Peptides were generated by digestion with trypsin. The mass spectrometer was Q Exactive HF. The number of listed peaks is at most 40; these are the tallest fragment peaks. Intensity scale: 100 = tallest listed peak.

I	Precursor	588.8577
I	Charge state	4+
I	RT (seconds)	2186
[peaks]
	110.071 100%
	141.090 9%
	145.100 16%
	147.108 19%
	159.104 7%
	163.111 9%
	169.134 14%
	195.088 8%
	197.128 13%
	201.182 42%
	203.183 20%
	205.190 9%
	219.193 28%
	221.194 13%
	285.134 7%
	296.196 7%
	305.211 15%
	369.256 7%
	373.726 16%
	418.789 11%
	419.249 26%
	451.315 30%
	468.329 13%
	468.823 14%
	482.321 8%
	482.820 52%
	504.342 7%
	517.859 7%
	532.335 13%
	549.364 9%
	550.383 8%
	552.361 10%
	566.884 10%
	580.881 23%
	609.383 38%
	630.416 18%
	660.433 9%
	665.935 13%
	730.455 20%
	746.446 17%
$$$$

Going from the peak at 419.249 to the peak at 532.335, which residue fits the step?
It works out to 113.086, which fits leucine or isoleucine (L/I) (residue mass 113.084).

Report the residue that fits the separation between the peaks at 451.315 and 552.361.
That is a gap of 101.046, so it matches threonine (T) (residue mass 101.048).

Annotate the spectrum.
451.315: y1 +K(+304.21), 552.361: y2 +T, 609.383: y3 +G, 746.446: y4 +H, 373.726: y4++, 419.249: b1 +(+304.21)-N, 532.335: b2 +L, 482.820: b3++ +K(+304.21), 580.881: b5++ +PV, 630.416: b6++ +V, 665.935: b7++ +A, 730.455: b8++ +E, 296.196: y3-H2O++, 504.342: a2, 169.134: internal PV-CO, 195.088: internal HG, 197.128: internal PV, 285.134: internal FH, 110.071: H immonium, 305.211: cleaved tag

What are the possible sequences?
- (+304.21)-NLK(+304.21)PVVAEFHGTK(+304.21): 0.99

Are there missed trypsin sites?
Zero missed sites.

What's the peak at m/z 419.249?
m/z 419.249 represents b1, namely the first residue (N), charge 1+.

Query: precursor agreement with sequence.
Since the calculated m/z is 588.8596, the error works out to -3.2 ppm.